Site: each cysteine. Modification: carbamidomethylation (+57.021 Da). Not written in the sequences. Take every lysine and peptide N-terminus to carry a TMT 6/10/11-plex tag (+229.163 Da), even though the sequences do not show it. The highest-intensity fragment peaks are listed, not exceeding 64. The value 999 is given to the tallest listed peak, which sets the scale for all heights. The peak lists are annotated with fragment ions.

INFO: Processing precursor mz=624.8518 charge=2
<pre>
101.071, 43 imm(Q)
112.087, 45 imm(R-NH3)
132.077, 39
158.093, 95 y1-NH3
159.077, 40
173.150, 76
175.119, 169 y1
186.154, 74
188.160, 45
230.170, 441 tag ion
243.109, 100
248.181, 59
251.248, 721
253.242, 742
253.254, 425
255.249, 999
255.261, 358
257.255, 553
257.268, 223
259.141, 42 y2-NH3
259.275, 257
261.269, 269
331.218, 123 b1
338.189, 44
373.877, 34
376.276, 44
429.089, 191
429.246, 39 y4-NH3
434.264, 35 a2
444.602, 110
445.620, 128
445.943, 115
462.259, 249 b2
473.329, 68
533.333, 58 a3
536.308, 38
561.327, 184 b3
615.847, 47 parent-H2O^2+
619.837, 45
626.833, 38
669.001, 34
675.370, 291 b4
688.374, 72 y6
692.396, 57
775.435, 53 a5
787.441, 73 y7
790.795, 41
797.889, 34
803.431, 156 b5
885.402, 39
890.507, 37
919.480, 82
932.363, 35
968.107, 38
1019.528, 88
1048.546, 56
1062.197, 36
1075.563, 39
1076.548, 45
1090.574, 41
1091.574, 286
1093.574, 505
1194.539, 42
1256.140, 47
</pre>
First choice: TMVNQLGTR (99%)
Modified residues: only the fixed ones
Molecular formula: C49[13C]4H94N15[15N]O16S
Error: +2.5 ppm
Matched intensity: 23%
Backbone bonds with an ion: 6 of 8
Observed mass: 1247.689 Da
Stretches of unproven order: L6-T8

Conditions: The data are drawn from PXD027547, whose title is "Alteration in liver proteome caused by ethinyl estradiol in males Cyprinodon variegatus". Species: Cyprinodon variegatus. Experimental condition: run type: fraction series; material: liver; sex: male; TMT mix: 5 ethinyl estradiol 100 ng/L pools and 5 solvent control (DMSO) pools; time: 7 days exposure. Enzyme used for proteolysis: trypsin. Mass spectrometer: LTQ Orbitrap Elite.